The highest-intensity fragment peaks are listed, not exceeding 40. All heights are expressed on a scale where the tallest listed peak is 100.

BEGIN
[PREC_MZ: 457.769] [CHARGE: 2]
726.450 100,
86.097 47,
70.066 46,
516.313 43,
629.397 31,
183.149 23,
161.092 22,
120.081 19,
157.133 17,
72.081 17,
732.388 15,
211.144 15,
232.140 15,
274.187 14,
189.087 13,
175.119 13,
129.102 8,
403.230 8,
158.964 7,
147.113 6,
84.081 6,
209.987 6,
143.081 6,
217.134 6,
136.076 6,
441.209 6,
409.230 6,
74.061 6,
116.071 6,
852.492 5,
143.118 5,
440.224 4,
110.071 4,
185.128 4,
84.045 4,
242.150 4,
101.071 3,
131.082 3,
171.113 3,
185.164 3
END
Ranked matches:
1. TSPLLEVR, confident, 99%
Explained intensity: 70% | Bond coverage: 6 of 7 | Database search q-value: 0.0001 | Source protein: Peptide/opine/nickel ABC uptake transporter, ATP-binding protein (appF, A0A060HRQ3) | Position in protein: 2-9 | Taxon: Nitrososphaera viennensis | Measured neutral mass: 913.523 Da | Stretches of unproven order: T1-S2
Identified fragments: 70.066 -> immonium P, 72.081 -> immonium V, 74.061 -> a1, 84.045 -> immonium E-18, 86.097 -> immonium L/I, 161.092 -> a2, 175.119 -> y1, 183.149 -> internal PL-28, 189.087 -> b2, 211.144 -> internal PL, 274.187 -> y2, 403.230 -> y3, 516.313 -> y4, 629.397 -> y5, 726.450 -> y6

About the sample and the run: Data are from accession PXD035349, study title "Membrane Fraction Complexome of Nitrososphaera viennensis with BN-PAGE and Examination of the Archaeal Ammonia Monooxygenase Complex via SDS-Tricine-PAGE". The analysed material came from Nitrososphaera viennensis EN76. Experimental condition: strain: EN76; material: membrane fraction; medium: freshwater medium with ammonium chloride and pyruvate; setting: continuous bioreactor culture; extract: n-dodecyl-beta-D-maltoside solubilised membrane proteins, gel bands. For digestion, trypsin was used. Note that the instrument was Q Exactive HF. Multiply charged fragments may be listed at their singly charged m/z, since the data were charge-deconvoluted.